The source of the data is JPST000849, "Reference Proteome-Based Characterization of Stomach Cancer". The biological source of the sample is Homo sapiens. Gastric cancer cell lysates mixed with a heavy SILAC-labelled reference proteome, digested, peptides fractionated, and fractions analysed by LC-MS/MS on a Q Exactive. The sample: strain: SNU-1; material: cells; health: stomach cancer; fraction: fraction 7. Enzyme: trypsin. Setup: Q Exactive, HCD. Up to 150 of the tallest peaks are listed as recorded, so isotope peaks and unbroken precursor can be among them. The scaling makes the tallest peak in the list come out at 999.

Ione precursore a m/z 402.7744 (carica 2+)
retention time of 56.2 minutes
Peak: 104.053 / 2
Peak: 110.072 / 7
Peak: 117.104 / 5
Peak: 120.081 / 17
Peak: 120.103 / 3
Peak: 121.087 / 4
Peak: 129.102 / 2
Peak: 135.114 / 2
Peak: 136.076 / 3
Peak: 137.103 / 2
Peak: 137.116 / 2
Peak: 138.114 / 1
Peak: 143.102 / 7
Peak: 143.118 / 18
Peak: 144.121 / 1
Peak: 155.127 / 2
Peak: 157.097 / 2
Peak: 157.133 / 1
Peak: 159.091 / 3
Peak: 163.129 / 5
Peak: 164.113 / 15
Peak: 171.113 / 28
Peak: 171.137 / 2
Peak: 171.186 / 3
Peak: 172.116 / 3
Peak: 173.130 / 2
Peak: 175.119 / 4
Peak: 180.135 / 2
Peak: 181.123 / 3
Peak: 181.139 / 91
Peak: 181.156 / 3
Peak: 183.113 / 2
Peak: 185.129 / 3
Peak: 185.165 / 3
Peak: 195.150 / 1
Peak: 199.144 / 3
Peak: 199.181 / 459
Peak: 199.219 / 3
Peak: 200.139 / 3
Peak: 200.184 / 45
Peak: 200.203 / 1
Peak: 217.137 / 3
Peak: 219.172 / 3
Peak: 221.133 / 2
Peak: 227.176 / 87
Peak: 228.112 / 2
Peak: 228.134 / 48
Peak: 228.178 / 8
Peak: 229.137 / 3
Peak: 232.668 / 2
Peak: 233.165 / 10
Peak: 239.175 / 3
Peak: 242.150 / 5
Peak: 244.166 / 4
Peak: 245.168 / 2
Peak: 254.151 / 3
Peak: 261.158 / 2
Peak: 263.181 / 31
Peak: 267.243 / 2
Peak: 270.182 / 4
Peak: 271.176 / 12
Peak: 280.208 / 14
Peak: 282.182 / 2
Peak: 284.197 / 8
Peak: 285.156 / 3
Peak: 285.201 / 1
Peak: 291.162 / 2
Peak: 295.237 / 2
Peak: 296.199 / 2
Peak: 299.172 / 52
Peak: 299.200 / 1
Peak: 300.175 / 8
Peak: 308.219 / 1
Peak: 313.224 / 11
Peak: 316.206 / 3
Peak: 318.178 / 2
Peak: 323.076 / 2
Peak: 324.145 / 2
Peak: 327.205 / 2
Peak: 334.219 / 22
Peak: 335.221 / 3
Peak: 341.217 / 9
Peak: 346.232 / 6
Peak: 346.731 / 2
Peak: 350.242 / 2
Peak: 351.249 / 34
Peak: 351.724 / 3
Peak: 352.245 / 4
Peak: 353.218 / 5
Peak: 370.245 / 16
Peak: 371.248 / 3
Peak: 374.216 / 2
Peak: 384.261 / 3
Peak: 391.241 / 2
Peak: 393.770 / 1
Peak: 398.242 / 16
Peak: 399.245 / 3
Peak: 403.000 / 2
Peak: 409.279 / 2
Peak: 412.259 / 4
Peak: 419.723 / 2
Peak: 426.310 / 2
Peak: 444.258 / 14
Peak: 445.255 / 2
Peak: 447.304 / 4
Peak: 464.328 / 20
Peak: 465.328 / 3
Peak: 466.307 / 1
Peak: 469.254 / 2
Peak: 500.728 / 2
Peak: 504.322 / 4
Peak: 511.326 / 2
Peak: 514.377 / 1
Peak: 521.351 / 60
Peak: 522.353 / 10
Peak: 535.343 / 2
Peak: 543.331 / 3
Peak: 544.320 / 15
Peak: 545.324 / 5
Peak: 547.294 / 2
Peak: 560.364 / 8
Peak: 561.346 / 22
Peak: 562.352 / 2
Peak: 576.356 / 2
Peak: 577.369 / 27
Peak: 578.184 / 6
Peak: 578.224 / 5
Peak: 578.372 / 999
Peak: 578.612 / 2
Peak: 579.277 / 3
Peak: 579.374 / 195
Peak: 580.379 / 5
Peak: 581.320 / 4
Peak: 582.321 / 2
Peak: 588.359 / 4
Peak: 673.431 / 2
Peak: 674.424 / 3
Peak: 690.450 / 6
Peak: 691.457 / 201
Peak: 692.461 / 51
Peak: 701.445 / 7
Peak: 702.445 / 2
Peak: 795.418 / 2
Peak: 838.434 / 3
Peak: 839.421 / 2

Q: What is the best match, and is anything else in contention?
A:
1. LLGGLAVR(+6): 99%

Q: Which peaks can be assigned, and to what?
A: 143.118: LG-CO internal | 144.121: LG-CO internal isotope | 157.133: LA-CO internal | 163.129: y_1-H2O | 164.113: y_1-NH3 | 171.113: LG internal | 172.116: LG internal isotope | 181.139: y_1 | 185.129: LA internal | 199.181: a_2 | 200.184: a_2 isotope | 227.176: b_2 | 228.134: LGG internal | 228.178: b_2 isotope | 229.137: LGG internal isotope | 232.668: y_4++ | 242.150: GLA internal | 263.181: y_2-NH3 | 280.208: y_2 | 284.197: b_3 | 285.201: b_3 isotope | 299.172: GGLA internal | 300.175: GGLA internal isotope | 313.224: a_4 | 334.219: y_3-NH3 | 335.221: y_3-NH3 isotope | 341.217: b_4 | 346.232: y_7++ | 346.731: y_7++ isotope | 351.249: y_3 | 393.770: precursor-H2O++ | 447.304: y_4-NH3 | 464.328: y_4 | 465.328: y_4 isotope | 504.322: y_5-NH3 | 521.351: y_5 | 522.353: y_5 isotope | 561.346: y_6-NH3 | 562.352: y_6-NH3 isotope | 578.372: y_6 | 579.374: y_6 isotope | 580.379: y_6 2nd isotope | 674.424: y_7-NH3 | 691.457: y_7 | 692.461: y_7 isotope

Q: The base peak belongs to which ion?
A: The m/z 578.372 peak is y_6, meaning the last 6 residues (GGLAVR), charge 1+.

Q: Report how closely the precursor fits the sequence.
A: Calculation gives m/z 402.7735, hence an error of +2.2 ppm.